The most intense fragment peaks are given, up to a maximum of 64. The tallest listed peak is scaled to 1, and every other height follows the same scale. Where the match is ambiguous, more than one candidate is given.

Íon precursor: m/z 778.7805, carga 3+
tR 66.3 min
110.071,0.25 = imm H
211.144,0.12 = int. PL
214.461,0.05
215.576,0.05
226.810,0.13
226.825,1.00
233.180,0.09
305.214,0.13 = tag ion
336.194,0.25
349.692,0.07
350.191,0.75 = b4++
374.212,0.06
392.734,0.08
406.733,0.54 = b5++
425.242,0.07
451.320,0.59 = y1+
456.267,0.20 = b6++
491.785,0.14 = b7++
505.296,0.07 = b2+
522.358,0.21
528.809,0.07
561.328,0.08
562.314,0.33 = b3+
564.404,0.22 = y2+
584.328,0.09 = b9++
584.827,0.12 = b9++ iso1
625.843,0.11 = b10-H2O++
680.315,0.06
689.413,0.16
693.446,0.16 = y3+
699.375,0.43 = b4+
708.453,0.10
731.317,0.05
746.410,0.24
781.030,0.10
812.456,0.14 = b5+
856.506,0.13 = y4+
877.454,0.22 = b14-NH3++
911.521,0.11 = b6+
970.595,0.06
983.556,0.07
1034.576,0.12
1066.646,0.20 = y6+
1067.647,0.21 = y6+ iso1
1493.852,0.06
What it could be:
* (tmtpro)-AQ(deam)GHIVAGQTPLYEIK(tmtpro) (0.98)
Chemical formula: C94[13C]14H174N22[15N]4O30 | Calculated mass: 2333.3240 Da | Precursor error: -1.9 ppm | Share of listed intensity explained: 62% | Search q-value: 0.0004 | Precursor neutral mass: 2333.320 Da | Order taken from the database: A1-Q2, G8-Q9, P11-L12

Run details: The sample was digested using trypsin. Note that the instrument was Orbitrap Fusion Lumos.